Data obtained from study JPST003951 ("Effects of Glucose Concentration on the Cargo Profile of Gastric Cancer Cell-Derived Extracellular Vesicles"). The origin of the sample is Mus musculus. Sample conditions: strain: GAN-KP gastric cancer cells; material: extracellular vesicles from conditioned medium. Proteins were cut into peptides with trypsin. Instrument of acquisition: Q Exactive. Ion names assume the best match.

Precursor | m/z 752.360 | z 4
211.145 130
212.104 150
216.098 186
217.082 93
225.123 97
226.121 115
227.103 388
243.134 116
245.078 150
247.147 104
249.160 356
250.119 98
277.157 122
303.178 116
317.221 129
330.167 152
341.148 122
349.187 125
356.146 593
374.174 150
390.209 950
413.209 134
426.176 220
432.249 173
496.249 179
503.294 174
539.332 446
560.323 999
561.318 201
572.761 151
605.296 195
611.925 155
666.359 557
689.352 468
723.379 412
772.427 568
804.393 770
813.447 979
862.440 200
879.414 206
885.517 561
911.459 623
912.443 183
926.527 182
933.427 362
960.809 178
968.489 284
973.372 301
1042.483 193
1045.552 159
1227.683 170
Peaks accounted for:
303.178,y2 +QR
390.209,y3 +S
503.294,y4 +I
560.323,y5 +G
689.352,y6 +E
804.393,y7 +D
933.427,y8 +E
605.296,b5
1042.483,y19-17^2
356.146,int. PEE
Sequence: VLDNYLTSPLPEEVDETSAEDEGISQR, 90%
Mods: none | Monoisotopic mass: 3005.3989 Da | Bond coverage: 8 of 26 | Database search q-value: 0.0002 | Taxon: Mus musculus | Observed mass: 3005.411 Da